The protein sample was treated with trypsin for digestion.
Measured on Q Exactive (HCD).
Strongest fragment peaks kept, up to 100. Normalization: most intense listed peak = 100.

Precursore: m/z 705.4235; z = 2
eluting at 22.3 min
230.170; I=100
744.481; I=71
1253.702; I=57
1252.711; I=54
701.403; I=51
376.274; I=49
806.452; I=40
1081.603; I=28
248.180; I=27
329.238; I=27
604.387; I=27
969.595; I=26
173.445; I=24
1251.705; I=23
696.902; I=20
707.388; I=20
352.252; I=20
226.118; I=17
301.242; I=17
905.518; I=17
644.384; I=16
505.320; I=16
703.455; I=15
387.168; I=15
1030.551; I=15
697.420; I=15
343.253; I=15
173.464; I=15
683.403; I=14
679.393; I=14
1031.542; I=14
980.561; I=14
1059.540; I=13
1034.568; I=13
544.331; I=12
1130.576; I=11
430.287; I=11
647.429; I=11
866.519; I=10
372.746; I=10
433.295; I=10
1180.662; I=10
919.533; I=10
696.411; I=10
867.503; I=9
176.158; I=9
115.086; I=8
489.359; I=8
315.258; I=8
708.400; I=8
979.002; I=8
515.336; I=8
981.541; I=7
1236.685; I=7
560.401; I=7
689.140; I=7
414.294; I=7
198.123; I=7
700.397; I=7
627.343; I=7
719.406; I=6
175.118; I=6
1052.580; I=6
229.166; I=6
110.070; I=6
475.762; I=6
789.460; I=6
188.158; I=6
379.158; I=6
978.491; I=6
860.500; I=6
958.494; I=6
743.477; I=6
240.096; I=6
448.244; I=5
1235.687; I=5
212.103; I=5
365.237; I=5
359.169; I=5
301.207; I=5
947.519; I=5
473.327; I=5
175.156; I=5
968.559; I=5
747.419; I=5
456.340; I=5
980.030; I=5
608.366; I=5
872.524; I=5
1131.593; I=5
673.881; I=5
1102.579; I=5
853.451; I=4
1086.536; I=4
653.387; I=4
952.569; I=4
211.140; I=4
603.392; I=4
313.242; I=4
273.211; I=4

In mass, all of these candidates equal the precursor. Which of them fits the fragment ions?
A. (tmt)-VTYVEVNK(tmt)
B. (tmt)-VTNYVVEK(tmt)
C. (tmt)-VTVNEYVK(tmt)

B; (tmt)-VTNYVVEK(tmt). For the b and y ions, the match counts are 6 for A, 14 for B and 6 for C.

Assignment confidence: very high
Matched peaks: whole tag at 230.170, y1 at 376.274, b5 at 806.452, y7 at 1081.603, b1 at 329.238, y3 at 604.387, prec-NH3++ at 696.902, b4 at 707.388, a1 at 301.242, b6 at 905.518, y2 at 505.320, y4 at 703.455, a4 at 679.393, y6 at 980.561, b7 at 1034.568, b3 at 544.331, b2 at 430.287, y5 at 866.519, prec-H2O++ at 696.411, int(TNY) at 379.158